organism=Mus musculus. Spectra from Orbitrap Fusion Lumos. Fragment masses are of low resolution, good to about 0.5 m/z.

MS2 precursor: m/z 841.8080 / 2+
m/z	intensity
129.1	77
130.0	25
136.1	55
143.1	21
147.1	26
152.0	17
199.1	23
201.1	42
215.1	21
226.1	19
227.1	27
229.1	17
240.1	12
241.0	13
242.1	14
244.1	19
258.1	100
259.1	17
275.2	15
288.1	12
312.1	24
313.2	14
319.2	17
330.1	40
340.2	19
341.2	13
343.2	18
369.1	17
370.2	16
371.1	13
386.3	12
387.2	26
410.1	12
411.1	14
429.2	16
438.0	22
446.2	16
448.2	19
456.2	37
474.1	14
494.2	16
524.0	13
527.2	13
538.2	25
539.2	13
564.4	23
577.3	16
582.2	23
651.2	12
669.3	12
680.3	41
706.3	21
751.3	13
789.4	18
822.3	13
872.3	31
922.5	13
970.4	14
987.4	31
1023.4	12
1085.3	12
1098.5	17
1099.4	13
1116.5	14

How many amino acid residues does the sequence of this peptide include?
14 amino acid residues.

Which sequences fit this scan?
AADLEDT(ph)T(ph)EEETAK [very strong]

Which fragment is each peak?
129.1 y(1)-18; 143.1 b(2); 147.1 y(1); 201.1 y(2)-17; 240.1 b(3)-18; 258.1 b(3); 319.2 y(3); 343.2 a(4); 448.2 y(4); 577.3 y(5); 706.3 y(6); 789.4 y(7)-98; 970.4 y(8)-98; 1085.3 y(9)-98

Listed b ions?
b2 and b3.

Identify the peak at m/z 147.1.
m/z 147.1 is assigned as y(1), that is, the last residue (K), charge 1+.

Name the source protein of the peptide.
SRSF protein kinase 2 (Srpk2, O54781), residues 325 to 338.